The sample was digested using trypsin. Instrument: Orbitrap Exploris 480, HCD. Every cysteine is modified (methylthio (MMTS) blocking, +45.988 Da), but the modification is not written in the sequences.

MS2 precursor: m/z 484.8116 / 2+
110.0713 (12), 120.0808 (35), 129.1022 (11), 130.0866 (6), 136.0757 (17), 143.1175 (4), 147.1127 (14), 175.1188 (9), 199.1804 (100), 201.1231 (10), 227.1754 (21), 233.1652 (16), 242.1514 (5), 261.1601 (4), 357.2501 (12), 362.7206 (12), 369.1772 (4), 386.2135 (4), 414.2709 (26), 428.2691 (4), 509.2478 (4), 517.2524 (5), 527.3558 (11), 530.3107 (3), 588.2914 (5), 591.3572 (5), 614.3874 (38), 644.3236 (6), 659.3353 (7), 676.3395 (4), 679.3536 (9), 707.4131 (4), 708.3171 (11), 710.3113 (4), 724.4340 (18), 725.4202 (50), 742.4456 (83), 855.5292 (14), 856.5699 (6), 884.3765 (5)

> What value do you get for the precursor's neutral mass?
By the relation M = (m/z − 1.00728) × 2, M is 967.609 Da.

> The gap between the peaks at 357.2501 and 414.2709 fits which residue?
The observed gap, 57.0208, agrees with the residue mass of glycine (G), 57.0215.

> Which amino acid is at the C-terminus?
K (lysine).

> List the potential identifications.
1) LIQSLGPLK: 99%

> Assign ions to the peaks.
199.1804 a2 | 742.4456 y7 | 725.4202 y7-17 | 614.3874 y6 | 414.2709 y4 | 227.1754 b2 | 724.4340 y7-18 | 147.1127 y1 | 855.5292 y8 | 362.7206 y7-18^2+ | 357.2501 y3 | 527.3558 y5 | 129.1022 y1-18 | 201.1231 int. SL | 130.0866 y1-17 | 242.1514 int. IQ | 428.2691 y8^2+

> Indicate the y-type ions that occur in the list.
y1, y3, y4, y5, y6, y7 and y8.

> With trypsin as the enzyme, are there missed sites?
Zero.

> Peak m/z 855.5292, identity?
m/z 855.5292: y8, the last 8 residues (IQSLGPLK), charge 1+.